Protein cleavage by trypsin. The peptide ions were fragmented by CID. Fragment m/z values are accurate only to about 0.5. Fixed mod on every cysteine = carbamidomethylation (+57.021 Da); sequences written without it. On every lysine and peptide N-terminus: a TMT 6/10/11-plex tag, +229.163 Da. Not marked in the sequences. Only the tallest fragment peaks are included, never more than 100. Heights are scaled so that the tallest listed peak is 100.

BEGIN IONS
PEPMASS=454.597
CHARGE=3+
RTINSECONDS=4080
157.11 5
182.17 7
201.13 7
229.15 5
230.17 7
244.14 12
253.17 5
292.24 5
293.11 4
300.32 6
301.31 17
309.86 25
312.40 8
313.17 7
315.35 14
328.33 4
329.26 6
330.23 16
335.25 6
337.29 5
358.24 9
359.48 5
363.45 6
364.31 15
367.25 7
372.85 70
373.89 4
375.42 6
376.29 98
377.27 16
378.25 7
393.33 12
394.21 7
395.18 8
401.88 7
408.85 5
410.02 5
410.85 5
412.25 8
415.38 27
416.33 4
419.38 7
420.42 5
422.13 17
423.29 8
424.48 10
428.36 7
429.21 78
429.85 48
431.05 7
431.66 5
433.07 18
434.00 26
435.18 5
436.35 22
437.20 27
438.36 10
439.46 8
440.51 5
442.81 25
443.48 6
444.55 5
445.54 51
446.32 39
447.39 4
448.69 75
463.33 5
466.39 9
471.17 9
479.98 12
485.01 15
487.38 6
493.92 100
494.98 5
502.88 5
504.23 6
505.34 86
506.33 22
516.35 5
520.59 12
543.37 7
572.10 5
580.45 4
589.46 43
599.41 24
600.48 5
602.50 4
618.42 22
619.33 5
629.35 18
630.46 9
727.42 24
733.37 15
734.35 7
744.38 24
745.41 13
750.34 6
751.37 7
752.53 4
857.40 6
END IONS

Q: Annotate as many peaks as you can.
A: 493.92 [b_7^2], 376.29 [y_1], 505.34 [y_2], 429.21 [b_6^2], 448.69 [precursor-H2O^3], 372.85 [b_5^2], 415.38 [b_2], 309.86 [y_3^2], 744.38 [b_5], 618.42 [y_3], 506.33 [y_2 iso1], 629.35 [b_4], 330.23 [a_1], 377.27 [y_1 iso1], 733.37 [y_4], 485.01 [b_7-H2O^2], 315.35 [b_4^2], 745.41 [b_5 iso1], 358.24 [b_1 or y_1-H2O], 630.46 [b_4 iso1], 734.35 [y_4 iso1], 367.25 [y_4^2], 857.40 [b_6], 619.33 [y_3 iso1], 416.33 [b_2 iso1]

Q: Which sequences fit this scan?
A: QGVDDIEK (confidence 98%)

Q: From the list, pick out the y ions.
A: y1, y2, y3 and y4.